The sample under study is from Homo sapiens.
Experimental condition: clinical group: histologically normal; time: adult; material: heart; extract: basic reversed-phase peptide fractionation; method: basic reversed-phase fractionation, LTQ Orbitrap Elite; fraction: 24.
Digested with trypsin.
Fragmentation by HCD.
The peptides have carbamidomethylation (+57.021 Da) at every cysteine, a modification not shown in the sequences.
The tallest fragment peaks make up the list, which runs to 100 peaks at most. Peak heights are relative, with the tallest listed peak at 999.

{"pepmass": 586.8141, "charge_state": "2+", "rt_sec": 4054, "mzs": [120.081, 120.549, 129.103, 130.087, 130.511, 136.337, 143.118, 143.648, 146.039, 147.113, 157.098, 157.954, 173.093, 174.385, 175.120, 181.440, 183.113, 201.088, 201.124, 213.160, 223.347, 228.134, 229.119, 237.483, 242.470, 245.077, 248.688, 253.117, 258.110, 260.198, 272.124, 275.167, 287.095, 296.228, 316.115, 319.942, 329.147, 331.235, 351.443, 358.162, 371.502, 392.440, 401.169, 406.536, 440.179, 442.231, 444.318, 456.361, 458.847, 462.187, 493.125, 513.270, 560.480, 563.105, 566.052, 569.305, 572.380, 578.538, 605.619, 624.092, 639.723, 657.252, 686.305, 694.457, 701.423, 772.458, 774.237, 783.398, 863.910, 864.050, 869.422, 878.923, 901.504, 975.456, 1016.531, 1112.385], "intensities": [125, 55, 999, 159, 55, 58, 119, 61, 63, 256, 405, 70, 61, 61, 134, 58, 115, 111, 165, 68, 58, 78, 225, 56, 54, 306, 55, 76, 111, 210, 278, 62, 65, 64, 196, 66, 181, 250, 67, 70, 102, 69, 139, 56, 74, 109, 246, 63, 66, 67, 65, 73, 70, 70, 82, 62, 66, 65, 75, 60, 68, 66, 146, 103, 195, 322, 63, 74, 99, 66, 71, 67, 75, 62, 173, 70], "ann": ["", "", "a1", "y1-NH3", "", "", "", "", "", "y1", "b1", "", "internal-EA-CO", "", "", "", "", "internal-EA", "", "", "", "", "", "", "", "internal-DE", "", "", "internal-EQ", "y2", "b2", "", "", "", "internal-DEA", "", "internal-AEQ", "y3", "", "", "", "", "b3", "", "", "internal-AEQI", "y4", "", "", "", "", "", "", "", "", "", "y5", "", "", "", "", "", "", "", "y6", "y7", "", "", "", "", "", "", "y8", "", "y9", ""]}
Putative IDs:
* (+43.01)-LDEAEQIALK | 0.50
* (+43.01)-LDEAEQLALK | 0.50
Measured neutral mass: 1171.614 Da